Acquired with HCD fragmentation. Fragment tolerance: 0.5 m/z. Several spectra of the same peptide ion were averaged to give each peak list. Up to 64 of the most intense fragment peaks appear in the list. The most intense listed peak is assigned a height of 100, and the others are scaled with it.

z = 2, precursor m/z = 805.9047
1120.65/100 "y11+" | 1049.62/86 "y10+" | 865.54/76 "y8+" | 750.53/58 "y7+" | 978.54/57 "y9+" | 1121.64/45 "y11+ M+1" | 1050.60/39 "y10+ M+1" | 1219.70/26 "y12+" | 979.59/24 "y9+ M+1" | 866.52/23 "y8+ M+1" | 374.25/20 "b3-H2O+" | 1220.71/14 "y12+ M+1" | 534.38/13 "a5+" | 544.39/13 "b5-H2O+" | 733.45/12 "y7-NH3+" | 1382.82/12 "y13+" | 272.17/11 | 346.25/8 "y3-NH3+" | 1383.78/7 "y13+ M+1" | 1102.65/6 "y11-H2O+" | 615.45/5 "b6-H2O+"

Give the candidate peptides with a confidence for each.
EVYVAAIDQGTTSTR
Confidence: 0.99

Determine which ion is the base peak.
m/z 1120.65, ion y11+, the last 11 residues (AAIDQGTTSTR), charge 1+.

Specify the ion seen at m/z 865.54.
The peak at m/z 865.54 is assigned to y8+, which represents the last 8 residues (DQGTTSTR), charge 1+.